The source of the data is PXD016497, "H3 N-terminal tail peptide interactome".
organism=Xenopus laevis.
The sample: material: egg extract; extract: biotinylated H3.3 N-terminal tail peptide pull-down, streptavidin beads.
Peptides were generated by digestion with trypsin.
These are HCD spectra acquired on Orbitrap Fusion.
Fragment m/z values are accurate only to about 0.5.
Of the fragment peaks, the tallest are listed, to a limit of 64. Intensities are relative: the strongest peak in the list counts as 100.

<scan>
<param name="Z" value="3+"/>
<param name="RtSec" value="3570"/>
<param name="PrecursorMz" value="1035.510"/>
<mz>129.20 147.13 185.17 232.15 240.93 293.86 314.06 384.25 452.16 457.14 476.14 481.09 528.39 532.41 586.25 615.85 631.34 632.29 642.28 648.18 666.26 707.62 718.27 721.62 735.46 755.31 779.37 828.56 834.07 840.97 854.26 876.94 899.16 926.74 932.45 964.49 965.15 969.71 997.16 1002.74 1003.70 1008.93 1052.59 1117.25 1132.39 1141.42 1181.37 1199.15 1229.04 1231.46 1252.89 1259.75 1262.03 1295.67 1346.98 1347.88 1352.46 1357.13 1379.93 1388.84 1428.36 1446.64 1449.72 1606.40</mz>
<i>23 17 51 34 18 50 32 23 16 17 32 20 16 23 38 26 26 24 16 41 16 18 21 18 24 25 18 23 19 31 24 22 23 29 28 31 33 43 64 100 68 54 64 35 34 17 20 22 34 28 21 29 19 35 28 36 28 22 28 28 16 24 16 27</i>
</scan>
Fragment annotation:
p-H3PO4+++: 1002.74
y18++: 1052.59
a2: 185.17
y5++: 293.86
y5: 586.25
y19++: 1117.25
y2: 232.15
y25+++: 965.15
y8++: 476.14
b3: 314.06
b23-H3PO4++: 1259.75
y23++: 1352.46
b6: 631.34
y7: 854.26
y25++: 1446.64
y6++: 384.25
b15++: 828.56
y20++: 1181.37
b14++: 779.37
y12: 1449.72
b25-H2O++: 1428.36
Peptide call: VITSDDIKEPLSEEVLQEQPST(+79.97)PTRGR
Estimated confidence: 85%
Also possible: VITSDDIKEPLSEEVLQEQPS(+79.97)TPTRGR (10%)
The site of the modification is ambiguous.
PTMs: phosphorylation on T22; Chemical formula: C128H215N36O51P; Monoisotopic mass: 3103.5075 Da; Cleavages seen: 14 of 26; Measured neutral mass: 3103.508 Da; Residues whose order the peaks leave open: V1-I2, P10-E14, L16-Q19, P23-R25, G26-R27